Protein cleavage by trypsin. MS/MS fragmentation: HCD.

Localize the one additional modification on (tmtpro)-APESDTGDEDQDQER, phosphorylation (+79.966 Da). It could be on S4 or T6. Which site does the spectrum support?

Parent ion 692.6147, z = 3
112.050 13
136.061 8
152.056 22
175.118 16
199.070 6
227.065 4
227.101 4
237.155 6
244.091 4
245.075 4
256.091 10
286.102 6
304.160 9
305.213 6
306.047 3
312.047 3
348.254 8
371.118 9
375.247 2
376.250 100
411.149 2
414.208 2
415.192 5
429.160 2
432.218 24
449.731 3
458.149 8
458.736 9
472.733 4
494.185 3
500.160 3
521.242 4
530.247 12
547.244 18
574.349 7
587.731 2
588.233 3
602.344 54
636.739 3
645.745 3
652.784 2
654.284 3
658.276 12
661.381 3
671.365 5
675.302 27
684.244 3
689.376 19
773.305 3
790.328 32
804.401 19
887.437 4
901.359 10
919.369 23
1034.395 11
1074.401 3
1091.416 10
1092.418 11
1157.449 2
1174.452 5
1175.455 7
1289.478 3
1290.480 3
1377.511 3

A modification at T6 accounts for b4 at 689.376 and b5 at 804.401, whereas one at S4 does not. The position is T6, as in (tmtpro)-APESDT(ph)GDEDQDQER.

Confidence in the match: very high, 99%
Labelled peaks: 376.250 (b1), 602.344 (b3), 790.328 (y6), 675.302 (y5), 432.218 (y3), 919.369 (y7), 804.401 (b5), 689.376 (b4), 547.244 (y4), 175.118 (y1), 658.276 (y5-NH3), 1034.395 (y8), 1092.418 (y9 iso1), 1091.416 (y9), 901.359 (y7-H2O), 304.160 (y2), 348.254 (a1), 1175.455 (y10-H3PO4 iso1), 574.349 (a3), 305.213 (whole tag), 1174.452 (y10-H3PO4), 671.365 (b4-H2O), 415.192 (y3-NH3), 227.065 (DE-H2O internal), 227.101 (PE internal), 244.091 (DQ internal), 245.075 (DE internal), 887.437 (b6-H3PO4), 588.233 (y10-H3PO4 2+ iso1), 1290.480 (y11-H3PO4 iso1), 1289.478 (y11-H3PO4), 661.381 (a4), 773.305 (y6-NH3), 429.160 (PESD internal), 587.731 (y10-H3PO4 2+), 414.208 (y3-H2O)